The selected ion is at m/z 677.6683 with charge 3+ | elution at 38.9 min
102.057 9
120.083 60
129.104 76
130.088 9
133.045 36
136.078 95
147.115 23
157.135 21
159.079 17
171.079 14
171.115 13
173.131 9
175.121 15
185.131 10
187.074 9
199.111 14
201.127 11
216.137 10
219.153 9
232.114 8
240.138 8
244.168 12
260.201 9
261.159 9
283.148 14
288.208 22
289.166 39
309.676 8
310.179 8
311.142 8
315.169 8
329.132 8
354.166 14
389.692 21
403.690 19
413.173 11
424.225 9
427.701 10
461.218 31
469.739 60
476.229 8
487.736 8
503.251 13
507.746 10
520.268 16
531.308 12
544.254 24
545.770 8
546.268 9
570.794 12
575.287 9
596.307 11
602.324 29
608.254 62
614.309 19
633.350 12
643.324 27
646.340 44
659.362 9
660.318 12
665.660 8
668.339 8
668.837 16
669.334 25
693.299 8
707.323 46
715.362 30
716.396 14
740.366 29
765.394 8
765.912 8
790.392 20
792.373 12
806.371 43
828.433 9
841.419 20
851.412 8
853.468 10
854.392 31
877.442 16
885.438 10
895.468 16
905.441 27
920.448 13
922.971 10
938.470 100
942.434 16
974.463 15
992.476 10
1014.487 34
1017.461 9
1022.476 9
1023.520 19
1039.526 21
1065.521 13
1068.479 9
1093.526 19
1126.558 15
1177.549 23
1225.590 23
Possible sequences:
#1 FRGDGIC(cam)VSTPTGSTAYNK	near certain
Backbone bonds with an ion: 12 of 18
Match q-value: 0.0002
From protein: NAD kinase (nadK, A0AAW9K489)
Protein positions: 147-165
Taxon: Carnobacterium maltaromaticum
Observed mass: 2029.983 Da
Peak assignments: imm F 120.083 | y(1)-H2O 129.104 | y(1)-NH3 130.088 | imm C(cam) 133.045 | imm Y 136.078 | y(1) 147.115 | y(2) 261.159 | b(7)²⁺ 403.690 | y(3) 424.225 | y(9)²⁺ 469.739 | b(4) 476.229 | b(9)-H2O²⁺ 487.736 | y(10)²⁺ 520.268 | y(5) 596.307 | b(6) 646.340 | y(7) 740.366 | b(7) 806.371 | y(8) 841.419 | a(8) 877.442 | b(8) 905.441 | y(9) 938.470 | b(9)-H2O 974.463 | b(9) 992.476 | y(10) 1039.526 | b(10) 1093.526 | y(11) 1126.558
Probably co-isolated: TGESKVPEGEYFVM(ox)GDNR [z=3] - b(2) 159.079 | y(1) 175.121 | y(2) 289.166 | y(4) 461.218 | b(5) 503.251 | b(6) 602.324 | y(5) 608.254 | y(6) 707.323 | y(7) 854.392 | b(9) 885.438 | b(10) 1014.487 | y(8) 1017.461 | b(11) 1177.549

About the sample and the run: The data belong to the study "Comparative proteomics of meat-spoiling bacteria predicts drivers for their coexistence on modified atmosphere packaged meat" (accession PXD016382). Recorded for this sample: material: bacterial cells; medium: meat simulation medium; time: exponential growth phase. The protein sample was treated with trypsin for digestion. Instrument: Q Exactive HF-X, HCD.